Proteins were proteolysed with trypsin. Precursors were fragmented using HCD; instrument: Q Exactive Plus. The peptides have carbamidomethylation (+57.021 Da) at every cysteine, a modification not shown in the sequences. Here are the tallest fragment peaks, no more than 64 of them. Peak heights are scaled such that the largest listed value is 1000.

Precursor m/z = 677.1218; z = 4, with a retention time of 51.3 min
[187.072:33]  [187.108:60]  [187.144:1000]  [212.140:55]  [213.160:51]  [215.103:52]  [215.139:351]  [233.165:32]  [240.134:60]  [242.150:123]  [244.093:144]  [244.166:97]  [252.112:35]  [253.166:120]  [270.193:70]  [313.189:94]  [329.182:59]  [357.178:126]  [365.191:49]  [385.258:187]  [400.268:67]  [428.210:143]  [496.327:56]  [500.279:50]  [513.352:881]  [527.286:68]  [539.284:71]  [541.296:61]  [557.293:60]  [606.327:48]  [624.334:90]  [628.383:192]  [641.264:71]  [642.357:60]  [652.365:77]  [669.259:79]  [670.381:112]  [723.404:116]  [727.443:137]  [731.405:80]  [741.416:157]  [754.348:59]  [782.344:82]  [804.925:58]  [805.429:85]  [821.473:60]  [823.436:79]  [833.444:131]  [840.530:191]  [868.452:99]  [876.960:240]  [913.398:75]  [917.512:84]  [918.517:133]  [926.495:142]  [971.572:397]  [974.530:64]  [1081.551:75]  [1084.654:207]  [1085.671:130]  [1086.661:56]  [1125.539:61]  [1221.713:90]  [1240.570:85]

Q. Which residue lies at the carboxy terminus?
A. Lysine [K].

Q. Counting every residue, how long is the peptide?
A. 26 residues.

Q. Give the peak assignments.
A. 244.166 is y2 +PK | 400.268 is y3 +R | 513.352 is y4 +L | 628.383 is y5 +D | 727.443 is y6 +V | 840.530 is y7 +L | 971.572 is y8 +M | 1084.654 is y9 +L | 1221.713 is y10 +H | 804.925 is y14^2 | 833.444 is y15^2 +G | 876.960 is y16^2 +S | 926.495 is y17^2 +V | 215.139 is b2 +TL | 500.279 is b5 +VDA | 557.293 is b6 +G | 670.381 is b7 +L | 741.416 is b8 +A | 496.327 is y4-NH3 | 868.452 is y16-NH3^2 | 974.530 is y18-NH3^2 | 539.284 is b6-H2O | 652.365 is b7-H2O | 723.404 is b8-H2O | 187.144 is a2 | 187.072 is internal DA | 187.108 is internal VS | 213.160 is internal LV | 215.103 is internal VD | 242.150 is internal AGL | 244.093 is internal DAG | 252.112 is internal NH | 270.193 is internal LR | 313.189 is internal AGLA | 357.178 is internal DAGL | 805.429 is y14^2 iso1

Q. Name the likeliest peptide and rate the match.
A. TLVDAGLAIVSGGTDNHLMLVDLRPK, probability 0.99

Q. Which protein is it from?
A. Serine hydroxymethyltransferase (glyA, A0A3G8M4P7, Methylocystis rosea), residues 303 to 328.

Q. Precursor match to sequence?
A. From the calculated m/z, 677.1218, an error of 0.0 ppm follows.

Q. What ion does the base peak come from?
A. m/z 187.144 = a2; the first 2 residues (TL), charge 1+, minus CO.

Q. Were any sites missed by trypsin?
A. No, none.